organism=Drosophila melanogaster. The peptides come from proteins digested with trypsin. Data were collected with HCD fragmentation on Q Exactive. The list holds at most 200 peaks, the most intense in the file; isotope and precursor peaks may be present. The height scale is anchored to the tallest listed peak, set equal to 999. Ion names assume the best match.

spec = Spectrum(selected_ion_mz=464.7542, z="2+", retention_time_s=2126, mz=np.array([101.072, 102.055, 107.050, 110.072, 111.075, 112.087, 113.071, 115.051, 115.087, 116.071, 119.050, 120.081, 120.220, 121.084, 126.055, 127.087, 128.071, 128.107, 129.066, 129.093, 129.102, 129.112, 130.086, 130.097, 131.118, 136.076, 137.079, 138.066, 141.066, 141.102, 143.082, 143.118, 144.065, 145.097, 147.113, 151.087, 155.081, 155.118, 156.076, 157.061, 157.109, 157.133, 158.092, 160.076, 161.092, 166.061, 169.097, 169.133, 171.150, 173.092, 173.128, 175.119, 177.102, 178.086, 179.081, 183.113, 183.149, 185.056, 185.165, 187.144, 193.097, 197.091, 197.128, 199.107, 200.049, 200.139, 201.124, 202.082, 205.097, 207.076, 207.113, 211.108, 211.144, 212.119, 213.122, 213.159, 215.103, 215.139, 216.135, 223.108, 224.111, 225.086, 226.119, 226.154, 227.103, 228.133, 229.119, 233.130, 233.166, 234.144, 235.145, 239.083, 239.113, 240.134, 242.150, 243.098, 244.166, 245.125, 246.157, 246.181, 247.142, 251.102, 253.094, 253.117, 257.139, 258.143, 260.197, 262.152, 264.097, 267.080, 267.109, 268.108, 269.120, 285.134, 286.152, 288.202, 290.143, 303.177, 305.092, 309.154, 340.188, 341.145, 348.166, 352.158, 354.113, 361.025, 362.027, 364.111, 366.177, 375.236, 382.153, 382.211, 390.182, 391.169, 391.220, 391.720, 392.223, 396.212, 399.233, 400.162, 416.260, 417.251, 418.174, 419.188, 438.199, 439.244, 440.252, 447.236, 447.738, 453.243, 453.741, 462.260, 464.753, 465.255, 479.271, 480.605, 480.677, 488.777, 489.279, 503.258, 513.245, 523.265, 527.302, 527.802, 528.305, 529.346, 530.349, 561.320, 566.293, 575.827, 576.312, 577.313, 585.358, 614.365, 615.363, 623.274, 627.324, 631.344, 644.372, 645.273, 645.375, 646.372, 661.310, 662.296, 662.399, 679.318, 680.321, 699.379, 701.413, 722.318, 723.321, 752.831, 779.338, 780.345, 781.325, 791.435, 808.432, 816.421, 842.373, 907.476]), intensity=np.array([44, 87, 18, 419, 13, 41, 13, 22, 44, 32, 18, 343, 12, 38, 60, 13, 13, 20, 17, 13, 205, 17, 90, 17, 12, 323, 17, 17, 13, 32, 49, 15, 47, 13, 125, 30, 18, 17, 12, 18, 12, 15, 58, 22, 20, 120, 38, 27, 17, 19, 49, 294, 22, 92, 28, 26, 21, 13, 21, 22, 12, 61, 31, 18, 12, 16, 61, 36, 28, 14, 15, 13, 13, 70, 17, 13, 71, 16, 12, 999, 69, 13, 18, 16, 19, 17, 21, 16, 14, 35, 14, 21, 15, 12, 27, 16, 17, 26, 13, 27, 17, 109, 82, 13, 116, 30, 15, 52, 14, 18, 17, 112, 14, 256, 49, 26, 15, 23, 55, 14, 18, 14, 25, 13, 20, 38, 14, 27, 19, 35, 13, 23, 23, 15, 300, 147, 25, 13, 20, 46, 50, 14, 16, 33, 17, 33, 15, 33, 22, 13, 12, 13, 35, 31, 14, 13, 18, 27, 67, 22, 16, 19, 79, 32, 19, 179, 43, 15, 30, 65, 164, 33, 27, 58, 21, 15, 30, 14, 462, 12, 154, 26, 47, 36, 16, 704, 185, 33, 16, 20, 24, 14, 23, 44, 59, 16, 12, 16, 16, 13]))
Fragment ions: 175.119 (y1 +R) | 303.177 (y2 +Q) | 416.260 (y3 +L) | 529.346 (y4 +I) | 644.372 (y5 +D) | 391.220 (y6++ +H) | 285.134 (b2 +FH) | 400.162 (b3 +D) | 513.245 (b4 +I) | 157.109 (y1-H2O) | 158.092 (y1-NH3) | 286.152 (y2-NH3) | 399.233 (y3-NH3) | 382.211 (y6-H2O++) | 382.153 (b3-H2O) | 257.139 (a2) | 464.753 (precursor++) | 366.177 (internal HDI) | 101.072 (imm Q) | 110.072 (imm H) | 112.087 (imm R-NH3) | 120.081 (imm F) | 129.112 (imm R) | 111.075 (imm H isotope) | 121.084 (imm F isotope) | 258.143 (a2 isotope) | 391.720 (y6++ isotope) | 392.223 (y6++ 2nd isotope) | 465.255 (precursor++ isotope) | 530.349 (y4 isotope) | 645.375 (y5 isotope)
Putative peptide: FHDILQR
Confidence in the match: 0.99
Other candidates: n/a
Formula: C42H65N13O11
Precursor error: +1.3 ppm
Bond coverage: 6 of 6
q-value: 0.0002
Protein match: Casein kinase II subunit alpha (CkIIalpha, P08181)
Residues: 267-273
Species: Drosophila melanogaster
Observed mass: 927.494 Da